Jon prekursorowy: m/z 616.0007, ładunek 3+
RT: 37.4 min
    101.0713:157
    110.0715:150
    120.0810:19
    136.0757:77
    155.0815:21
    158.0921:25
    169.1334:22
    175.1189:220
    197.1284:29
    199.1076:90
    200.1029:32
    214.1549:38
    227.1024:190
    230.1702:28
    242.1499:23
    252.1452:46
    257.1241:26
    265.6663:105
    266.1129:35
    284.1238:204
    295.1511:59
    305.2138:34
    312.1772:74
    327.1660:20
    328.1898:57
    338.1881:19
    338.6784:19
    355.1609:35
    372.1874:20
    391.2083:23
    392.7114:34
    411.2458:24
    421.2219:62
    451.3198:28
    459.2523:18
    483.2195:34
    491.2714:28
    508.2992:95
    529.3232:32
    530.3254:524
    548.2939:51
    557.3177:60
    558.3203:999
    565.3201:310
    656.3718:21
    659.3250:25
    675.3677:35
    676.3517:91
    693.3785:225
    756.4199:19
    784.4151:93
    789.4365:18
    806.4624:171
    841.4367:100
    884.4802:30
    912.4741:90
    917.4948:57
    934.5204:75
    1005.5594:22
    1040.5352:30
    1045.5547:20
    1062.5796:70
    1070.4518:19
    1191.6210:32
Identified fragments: 175.1189 y1 +R | 312.1772 y2 +H | 411.2458 y3 +V | 508.2992 y4 +P | 565.3201 y5 +G | 693.3785 y6 +Q | 806.4624 y7 +L | 934.5204 y8 +Q | 1005.5594 y9 +A | 1062.5796 y10 +G | 1191.6210 y11 +E | 459.2523 b2 +[TMTpro]-D[Dehydrated]G | 558.3203 b3 +V | 784.4151 b5 +PE | 841.4367 b6 +G | 912.4741 b7 +A | 1040.5352 b8 +Q | 158.0921 y1-17 | 295.1511 y2-17 | 491.2714 y4-17 | 548.2939 y5-17 | 676.3517 y6-17 | 338.6784 y6-17^2 | 789.4365 y7-17 | 917.4948 y8-17 | 1045.5547 y10-17 | 530.3254 a3 | 756.4199 a5 | 884.4802 a7 | 155.0815 int GP | 169.1334 int VP-28 | 197.1284 int VP | 199.1076 int PE-28 | 200.1029 int AQ | 214.1549 int QL-28 | 227.1024 int PE | 242.1499 int QL | 257.1241 int GAQ | 266.1129 int PEG-18 | 284.1238 int PEG | 355.1609 int PEGA | 391.2083 int GPVH | 483.2195 int PEGAQ | 101.0713 Imm-Q | 110.0715 Imm-H | 305.2138 intact tag
Top hit: [TMTpro]-D[Dehydrated]GVPEGAQLQGPVHR
Confidence: 0.90
PTMs: a TMTpro tag on the N-terminus and dehydration on D1
Molecular formula: C74[13C]7H129N23[15N]2O24
Calculated monoisotopic mass: 1844.9818 Da
Explained intensity: 87%
Protein match: Y-box-binding protein 3 (YBX3, P16989)
Position in protein: 269-283
Organism: Homo sapiens
Precursor neutral mass: 1844.980 Da
Order taken from the database: D1-G2

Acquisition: Source organism: Homo sapiens. HEK293 cells treated, heat-challenged (IMPRINTS-CETSA), soluble proteins digested, TMT16-labelled, pooled and fractionated offline; fractions analysed by LC-MS/MS on a Q Exactive. Sample details: strain: HEK293; material: cells; fraction: 2. Digestion: trypsin. Measured on Q Exactive (HCD).